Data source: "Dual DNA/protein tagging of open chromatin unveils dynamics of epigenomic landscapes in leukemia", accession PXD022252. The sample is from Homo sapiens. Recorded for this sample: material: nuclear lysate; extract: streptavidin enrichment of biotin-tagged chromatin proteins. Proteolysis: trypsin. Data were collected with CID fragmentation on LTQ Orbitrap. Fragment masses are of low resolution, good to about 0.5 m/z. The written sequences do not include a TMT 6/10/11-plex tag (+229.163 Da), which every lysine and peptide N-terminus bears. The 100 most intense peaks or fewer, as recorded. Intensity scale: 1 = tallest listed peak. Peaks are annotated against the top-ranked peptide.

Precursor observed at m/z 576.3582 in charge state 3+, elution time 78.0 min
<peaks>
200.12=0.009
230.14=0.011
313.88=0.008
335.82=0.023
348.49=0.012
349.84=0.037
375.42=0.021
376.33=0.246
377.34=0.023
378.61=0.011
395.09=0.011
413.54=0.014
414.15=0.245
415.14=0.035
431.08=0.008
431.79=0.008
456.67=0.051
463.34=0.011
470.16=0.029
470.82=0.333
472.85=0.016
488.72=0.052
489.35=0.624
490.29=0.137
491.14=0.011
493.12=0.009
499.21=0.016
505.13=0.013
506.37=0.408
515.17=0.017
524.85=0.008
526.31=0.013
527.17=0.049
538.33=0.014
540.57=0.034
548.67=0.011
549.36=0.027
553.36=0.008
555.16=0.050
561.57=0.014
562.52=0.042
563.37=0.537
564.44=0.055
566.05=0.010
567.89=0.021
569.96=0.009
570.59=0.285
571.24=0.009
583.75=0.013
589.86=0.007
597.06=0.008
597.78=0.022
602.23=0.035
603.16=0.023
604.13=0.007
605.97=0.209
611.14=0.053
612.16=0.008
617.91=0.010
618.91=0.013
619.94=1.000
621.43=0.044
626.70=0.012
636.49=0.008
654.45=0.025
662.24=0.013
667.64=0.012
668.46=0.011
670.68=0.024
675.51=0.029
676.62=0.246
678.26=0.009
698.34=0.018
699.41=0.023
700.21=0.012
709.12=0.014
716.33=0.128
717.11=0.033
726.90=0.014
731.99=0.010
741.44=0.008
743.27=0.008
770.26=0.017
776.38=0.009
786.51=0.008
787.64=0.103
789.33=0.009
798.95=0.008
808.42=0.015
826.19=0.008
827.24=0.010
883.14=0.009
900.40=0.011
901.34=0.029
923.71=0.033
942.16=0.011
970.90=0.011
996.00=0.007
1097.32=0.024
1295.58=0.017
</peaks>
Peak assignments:
376.33,y1 +K
489.35,y2 +I
602.23,y3 +I
716.33,y4 +N
787.64,y5 +A
470.82,b6²⁺
506.37,b7²⁺ +A
563.37,b8²⁺ +N
619.94,b9²⁺ +I
676.62,b10²⁺ +I
699.41,y4-NH3
414.15,b2 or b5²⁺
570.59,p-H2O³⁺
377.34,y1 iso1
490.29,y2 iso1
700.21,y4-NH3 iso1
Possible sequences:
1) ALFHEIANIIK - confident, 99%
Mods: only the fixed ones | Chemical formula: C76[13C]8H137N17[15N]2O19 | Calculated monoisotopic mass: 1726.0547 Da | Precursor mass error: -1.1 ppm | Bond coverage: 5 of 10 | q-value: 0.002 | Order not fixed by the main ion series: A1-I6